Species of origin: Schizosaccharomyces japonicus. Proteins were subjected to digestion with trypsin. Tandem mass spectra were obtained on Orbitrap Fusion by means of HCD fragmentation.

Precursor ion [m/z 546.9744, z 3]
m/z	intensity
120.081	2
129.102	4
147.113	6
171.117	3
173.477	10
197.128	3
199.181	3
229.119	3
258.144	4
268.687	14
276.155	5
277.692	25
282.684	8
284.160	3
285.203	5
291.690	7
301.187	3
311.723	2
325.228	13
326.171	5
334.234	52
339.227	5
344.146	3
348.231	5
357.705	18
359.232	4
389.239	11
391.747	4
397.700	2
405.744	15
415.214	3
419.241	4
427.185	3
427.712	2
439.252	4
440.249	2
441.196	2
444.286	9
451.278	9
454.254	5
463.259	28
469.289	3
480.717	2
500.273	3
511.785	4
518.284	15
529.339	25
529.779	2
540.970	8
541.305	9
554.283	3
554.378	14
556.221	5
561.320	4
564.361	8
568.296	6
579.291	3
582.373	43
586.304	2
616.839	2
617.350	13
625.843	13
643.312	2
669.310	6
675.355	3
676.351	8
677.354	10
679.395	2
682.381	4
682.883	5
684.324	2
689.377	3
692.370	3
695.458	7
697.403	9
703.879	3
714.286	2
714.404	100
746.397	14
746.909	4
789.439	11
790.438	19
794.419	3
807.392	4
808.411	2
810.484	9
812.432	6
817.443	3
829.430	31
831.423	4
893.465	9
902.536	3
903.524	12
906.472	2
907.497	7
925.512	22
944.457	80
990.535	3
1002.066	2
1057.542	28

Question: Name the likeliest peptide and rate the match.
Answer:
- RKPSILDDPVELEK [99%]

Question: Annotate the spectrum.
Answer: y1 = 147.113, y2 = 276.155, y3 = 389.239, y4 = 518.284, y5 = 617.350, y6 = 714.404, y6++ = 357.705, y7 = 829.430, y7++ = 415.214, y8 = 944.457, y9 = 1057.542, b2 = 285.203, b4 = 469.289, b5 = 582.373, b5++ = 291.690, b6 = 695.458, b6++ = 348.231, b7 = 810.484, b7++ = 405.744, b8 = 925.512, b8++ = 463.259, b9++ = 511.785, b10++ = 561.320, b11++ = 625.843, b12++ = 682.381, b13++ = 746.909, y1-H2O = 129.102, y2-H2O = 258.144, y4-H2O = 500.273, b4-H2O = 451.278, b5-H2O = 564.361, b5-H2O++ = 282.684, b6-H2O++ = 339.227, b8-H2O = 907.497, b8-H2O++ = 454.254, b11-H2O++ = 616.839, a5 = 554.378, p-H2O+++ = 540.970, int PV = 197.128, int LD = 229.119, int PVE = 326.171, int LDD = 344.146, int DDPV = 427.185, int PVEL = 439.252, int LDDP = 441.196, int PVELE = 568.296, p-H2O+++ 13C = 541.305, b12++ 13C = 682.883

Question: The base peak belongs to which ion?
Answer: m/z 714.404, ion y6, the last 6 residues (PVELEK), charge 1+.

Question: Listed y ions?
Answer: y1, y2, y3, y4, y5, y6, y7, y8 and y9.

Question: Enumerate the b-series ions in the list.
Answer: b2, b4, b5, b6, b7, b8, b9, b10, b11, b12 and b13.